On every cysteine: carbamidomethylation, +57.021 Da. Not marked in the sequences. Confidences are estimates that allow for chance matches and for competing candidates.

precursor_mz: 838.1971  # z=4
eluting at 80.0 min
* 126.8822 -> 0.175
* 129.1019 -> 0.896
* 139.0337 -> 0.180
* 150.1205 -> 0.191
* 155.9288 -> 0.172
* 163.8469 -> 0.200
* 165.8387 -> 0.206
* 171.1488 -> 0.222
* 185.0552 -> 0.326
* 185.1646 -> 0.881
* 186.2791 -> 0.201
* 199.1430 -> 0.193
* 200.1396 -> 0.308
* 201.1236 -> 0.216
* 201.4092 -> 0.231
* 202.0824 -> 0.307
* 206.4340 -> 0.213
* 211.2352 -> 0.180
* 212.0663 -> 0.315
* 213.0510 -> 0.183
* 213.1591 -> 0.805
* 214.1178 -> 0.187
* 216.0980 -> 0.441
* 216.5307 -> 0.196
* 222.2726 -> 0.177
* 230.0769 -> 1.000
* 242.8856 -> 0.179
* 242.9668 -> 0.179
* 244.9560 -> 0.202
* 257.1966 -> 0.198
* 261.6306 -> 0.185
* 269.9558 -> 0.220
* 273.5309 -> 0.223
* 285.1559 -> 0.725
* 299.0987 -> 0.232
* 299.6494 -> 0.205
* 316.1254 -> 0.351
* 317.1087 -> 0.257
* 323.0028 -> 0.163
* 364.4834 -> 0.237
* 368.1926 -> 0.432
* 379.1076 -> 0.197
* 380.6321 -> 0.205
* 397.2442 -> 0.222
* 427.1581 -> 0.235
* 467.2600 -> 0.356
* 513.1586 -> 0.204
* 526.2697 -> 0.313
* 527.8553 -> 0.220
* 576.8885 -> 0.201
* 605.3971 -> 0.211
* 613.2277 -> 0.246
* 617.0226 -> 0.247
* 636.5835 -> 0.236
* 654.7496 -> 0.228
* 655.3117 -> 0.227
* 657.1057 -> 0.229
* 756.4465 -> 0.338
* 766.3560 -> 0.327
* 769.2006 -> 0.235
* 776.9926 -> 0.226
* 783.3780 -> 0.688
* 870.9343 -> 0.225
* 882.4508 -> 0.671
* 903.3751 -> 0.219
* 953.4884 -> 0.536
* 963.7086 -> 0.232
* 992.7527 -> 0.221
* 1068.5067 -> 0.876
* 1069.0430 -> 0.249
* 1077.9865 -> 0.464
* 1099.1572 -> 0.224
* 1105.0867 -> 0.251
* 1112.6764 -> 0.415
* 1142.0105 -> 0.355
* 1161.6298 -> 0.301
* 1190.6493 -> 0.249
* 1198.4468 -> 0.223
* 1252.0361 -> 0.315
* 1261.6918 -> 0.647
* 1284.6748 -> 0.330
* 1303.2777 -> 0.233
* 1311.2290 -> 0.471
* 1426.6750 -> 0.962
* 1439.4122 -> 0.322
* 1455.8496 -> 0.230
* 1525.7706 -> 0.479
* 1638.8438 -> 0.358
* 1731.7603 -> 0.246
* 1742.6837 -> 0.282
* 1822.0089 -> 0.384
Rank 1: DNSQVNAVTVLTLLDKLVNMLDAVQENQHK, 0.90
Theoretical neutral mass: 3348.7348 Da
Precursor error: +7.3 ppm
Matched intensity: 39%
Bonds covered: 15 of 29
Source protein: Caveolae-associated protein 2 (CAVIN2, O95810)
Measured neutral mass: 3348.759 Da
Residues whose order the peaks leave open: D1-N2, Q4-A7, T9-V10, T12-K16, N19-L21, N27-K30
Explained peaks: 129.1019 [y1-H2O], 202.0824 [a2], 212.0663 [b2-H2O], 213.0510 [b2-NH3], 230.0769 [b2], 285.1559 [int VNA], 299.0987 [b3-H2O], 317.1087 [b3], 427.1581 [b4-H2O], 526.2697 [y4], 655.3117 [y5], 766.3560 [y6-NH3], 783.3780 [y6], 882.4508 [y7], 953.4884 [y8], 1068.5067 [y9], 1105.0867 [y19++], 1161.6298 [y20++], 1261.6918 [y22++], 1311.2290 [y23++], 1426.6750 [y12], 1525.7706 [y13], 1638.8438 [y14]

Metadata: Sample organism: Homo sapiens. Sample conditions: clinical group: histologically normal; time: fetal; material: heart; extract: basic reversed-phase peptide fractionation; method: basic reversed-phase fractionation, LTQ Orbitrap Elite; fraction: 15. Digestion: trypsin. The technique used to fragment the peptides was HCD.